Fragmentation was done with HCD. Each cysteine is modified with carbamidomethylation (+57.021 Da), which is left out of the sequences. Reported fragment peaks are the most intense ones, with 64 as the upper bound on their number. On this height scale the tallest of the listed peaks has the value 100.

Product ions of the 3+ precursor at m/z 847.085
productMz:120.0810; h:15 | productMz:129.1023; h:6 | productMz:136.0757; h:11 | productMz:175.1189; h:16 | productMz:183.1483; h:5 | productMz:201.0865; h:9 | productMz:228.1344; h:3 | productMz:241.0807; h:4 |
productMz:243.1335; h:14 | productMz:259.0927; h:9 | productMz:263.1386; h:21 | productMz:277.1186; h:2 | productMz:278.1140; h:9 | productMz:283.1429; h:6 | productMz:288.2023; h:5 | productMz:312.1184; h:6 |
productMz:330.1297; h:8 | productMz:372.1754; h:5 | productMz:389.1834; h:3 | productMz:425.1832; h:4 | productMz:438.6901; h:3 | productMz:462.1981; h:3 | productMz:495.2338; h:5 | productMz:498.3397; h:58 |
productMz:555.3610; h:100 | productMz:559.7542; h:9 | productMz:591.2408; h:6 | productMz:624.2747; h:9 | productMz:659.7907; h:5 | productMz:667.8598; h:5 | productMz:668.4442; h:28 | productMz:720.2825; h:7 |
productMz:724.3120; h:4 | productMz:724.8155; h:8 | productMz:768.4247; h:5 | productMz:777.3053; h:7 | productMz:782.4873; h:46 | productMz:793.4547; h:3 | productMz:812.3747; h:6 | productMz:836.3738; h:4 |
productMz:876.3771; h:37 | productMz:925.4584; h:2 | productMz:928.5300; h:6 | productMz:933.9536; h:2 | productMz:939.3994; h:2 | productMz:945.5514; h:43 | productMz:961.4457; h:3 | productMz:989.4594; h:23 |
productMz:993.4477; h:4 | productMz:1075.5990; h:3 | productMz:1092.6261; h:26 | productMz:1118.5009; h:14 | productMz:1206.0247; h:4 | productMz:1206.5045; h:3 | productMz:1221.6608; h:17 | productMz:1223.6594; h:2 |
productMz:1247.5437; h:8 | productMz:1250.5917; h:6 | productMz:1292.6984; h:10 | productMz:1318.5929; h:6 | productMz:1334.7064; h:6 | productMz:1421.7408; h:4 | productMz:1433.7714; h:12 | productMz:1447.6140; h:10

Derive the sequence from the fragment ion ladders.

Precursor record: m/z 847.085 | charge 3+ | neutral mass 2538.233 Da.

y ions, from the C-terminus, starting at water plus a proton (19.018):
y1 175.1189: +156.1011 = R
y2 288.2023: +113.0834 = L/I
y4 498.3397: +210.1374 = a gap that fits L/I + P (order open)
y5 555.3610: +57.0213 = G
y6 668.4442: +113.0832 = L/I
y7 782.4873: +114.0431 = N
y8 945.5514: +163.0641 = Y
y9 1092.6261: +147.0747 = F
y10 1221.6608: +129.0347 = E
y11 1292.6984: +71.0376 = A
y12 1421.7408: +129.0424 = E
Between the last y ion and the whole peptide (MH+): 1117.50 = an unread stretch

b ladder from the N-terminus, baseline proton = 1.007:
b? 462.1981: +461.1908 = an unread stretch
b? 591.2408: +129.0427 = E
b? 720.2825: +129.0417 = E
b? 777.3053: +57.0228 = G
b? 876.3771: +99.0718 = V
b? 989.4594: +113.0823 = L/I
b? 1118.5009: +129.0415 = E
b? 1247.5437: +129.0428 = E
b? 1318.5929: +71.0492 = A

Together the steps give [461.1908]EEGVLEEAEFYNLG[210.1374]LR, with each open stretch written as its mass. L is written for L/I.

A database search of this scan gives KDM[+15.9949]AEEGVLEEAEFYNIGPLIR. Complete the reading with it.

461.1908 = KDM[+15.9949]A (calculated 461.194)
210.1374 = PL (calculated 210.137)
Its calculated mass is 2538.231 Da, and the precursor gives 2538.233.

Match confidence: 0.99
Peak labels:
120.08: immonium F
136.08: immonium Y
175.12: y1
201.09: int. AE
228.13: int. NI
241.08: int. EE-18
243.13: int. LE
259.09: int. EE
277.12: int. EF
278.11: int. YN
288.20: y2
312.12: int. AEE-18
330.13: int. AEE
372.18: int. LEE
425.18: int. FYN
438.69: b8^2+
462.20: b4
495.23: b9^2+
498.34: y4
555.36: y5
559.75: b10^2+
591.24: b5
624.27: b11^2+
659.79: b12^2+
668.44: y6
720.28: b6
724.31: b13^2+
724.82: b13^2+ M+1
777.31: b7
782.49: y7
812.37: b8-64
876.38: b8
925.46: b9-64
928.53: y8-17
945.55: y8
989.46: b9
1075.60: y9-17
1092.63: y9
1118.50: b10
1221.66: y10
1247.54: b11
1292.70: y11
1318.59: b12
1421.74: y12
1447.61: b13